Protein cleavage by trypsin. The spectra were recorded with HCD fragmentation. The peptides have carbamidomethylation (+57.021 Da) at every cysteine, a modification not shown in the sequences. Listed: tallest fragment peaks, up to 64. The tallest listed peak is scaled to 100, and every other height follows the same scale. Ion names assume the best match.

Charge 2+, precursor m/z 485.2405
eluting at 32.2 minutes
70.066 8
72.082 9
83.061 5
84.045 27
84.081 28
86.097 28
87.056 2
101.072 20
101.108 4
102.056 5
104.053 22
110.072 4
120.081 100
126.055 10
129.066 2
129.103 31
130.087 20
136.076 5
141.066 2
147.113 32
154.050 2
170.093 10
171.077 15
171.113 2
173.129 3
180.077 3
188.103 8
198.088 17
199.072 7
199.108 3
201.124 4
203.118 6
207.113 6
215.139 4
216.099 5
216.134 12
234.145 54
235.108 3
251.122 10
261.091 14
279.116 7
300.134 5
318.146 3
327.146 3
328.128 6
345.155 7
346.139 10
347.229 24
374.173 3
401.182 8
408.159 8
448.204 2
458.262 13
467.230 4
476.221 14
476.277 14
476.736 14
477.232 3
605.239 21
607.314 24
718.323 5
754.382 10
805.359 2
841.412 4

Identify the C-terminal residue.
Lysine, written K.

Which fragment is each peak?
147.113: y1 +K
234.145: y2 +S
347.229: y3 +L
476.277: y4 +E
607.314: y5 +M
754.382: y6 +F
841.412: y7 +S
216.099: b2 +QS
129.103: y1-H2O
130.087: y1-NH3
216.134: y2-H2O
458.262: y4-H2O
198.088: b2-H2O
199.072: b2-NH3
345.155: b3-H2O
346.139: b3-NH3
605.239: b5-H2O
718.323: b6-H2O
805.359: b7-H2O
101.072: a1
188.103: a2
173.129: internal-LS-CO
201.124: internal-LS
207.113: internal-SF-CO
235.108: internal-SF
251.122: internal-FM-CO
261.091: internal-ME
279.116: internal-FM
374.173: internal-MEL
408.159: internal-FME
84.045: imm. E-H2O
84.081: imm. K-NH3
86.097: imm. L/I
101.108: imm. K
102.056: imm. E
104.053: imm. M
120.081: imm. F

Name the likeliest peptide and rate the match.
  QSFMELSK, 99%

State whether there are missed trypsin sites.
Zero.

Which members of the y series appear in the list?
y1, y2, y3, y4, y5, y6 and y7.

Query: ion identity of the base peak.
What appears at m/z 120.081 is imm. F, namely the immonium ion of phenylalanine.